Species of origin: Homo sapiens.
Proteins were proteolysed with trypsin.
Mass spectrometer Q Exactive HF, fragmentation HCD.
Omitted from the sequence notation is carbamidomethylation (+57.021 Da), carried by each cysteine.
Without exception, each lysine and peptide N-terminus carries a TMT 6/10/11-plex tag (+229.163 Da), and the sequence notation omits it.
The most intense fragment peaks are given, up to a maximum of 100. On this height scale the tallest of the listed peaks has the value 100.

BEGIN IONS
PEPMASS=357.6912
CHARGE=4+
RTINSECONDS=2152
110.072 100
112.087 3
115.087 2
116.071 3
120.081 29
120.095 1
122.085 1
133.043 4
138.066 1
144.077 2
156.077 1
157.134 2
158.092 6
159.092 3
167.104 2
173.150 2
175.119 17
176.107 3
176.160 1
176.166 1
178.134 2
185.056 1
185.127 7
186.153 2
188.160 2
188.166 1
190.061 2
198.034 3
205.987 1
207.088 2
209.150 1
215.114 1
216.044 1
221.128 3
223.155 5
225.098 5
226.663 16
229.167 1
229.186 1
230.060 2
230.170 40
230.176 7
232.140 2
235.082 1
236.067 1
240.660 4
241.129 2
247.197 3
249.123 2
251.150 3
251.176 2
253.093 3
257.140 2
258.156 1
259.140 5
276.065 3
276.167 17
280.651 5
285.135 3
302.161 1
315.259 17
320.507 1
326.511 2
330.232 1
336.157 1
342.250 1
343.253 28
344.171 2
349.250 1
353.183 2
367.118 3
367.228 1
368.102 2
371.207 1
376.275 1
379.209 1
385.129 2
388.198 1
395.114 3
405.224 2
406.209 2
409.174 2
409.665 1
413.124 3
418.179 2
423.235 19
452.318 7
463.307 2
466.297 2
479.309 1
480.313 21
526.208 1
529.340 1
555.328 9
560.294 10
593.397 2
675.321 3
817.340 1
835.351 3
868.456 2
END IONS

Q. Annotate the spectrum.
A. y1 = 175.119 | y2 = 276.167 | y3 = 423.235 | y4 = 560.294 | y4++ = 280.651 | y5 = 675.321 | y6 = 835.351 | y6++ = 418.179 | b1 = 343.253 | b2 = 480.313 | b2++ = 240.660 | b3 = 593.397 | b5 = 868.456 | y1-NH3 = 158.092 | y2-H2O = 258.156 | y2-NH3 = 259.140 | y3-H2O = 405.224 | y3-NH3 = 406.209 | y6-H2O = 817.340 | y6-H2O++ = 409.174 | y6-NH3++ = 409.665 | a1 = 315.259 | a2 = 452.318 | FT-CO internal = 221.128 | HI-CO internal = 223.155 | DH-CO internal = 225.098 | FT internal = 249.123 | HI internal = 251.150 | DH internal = 253.093 | HF-CO internal = 257.140 | CD internal = 276.065 | HF internal = 285.135 | CDH internal = 413.124 | HICD internal = 526.208 | Imm-H = 110.072 | Imm-R-NH3 = 112.087 | Imm-F = 120.081 | Imm-C(cam) = 133.043 | cleaved tag = 230.170

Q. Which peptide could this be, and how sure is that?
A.
1) LHICDHFTR, probability 99%

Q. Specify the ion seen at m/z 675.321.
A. What appears at m/z 675.321 is y5, namely the last 5 residues (DHFTR), charge 1+.

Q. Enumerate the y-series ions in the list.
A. y1, y2, y3, y4, y5 and y6.

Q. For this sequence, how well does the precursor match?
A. Error in ppm: +1.0 (calculated m/z 357.6908).

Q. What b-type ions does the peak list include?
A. b1, b2, b3 and b5.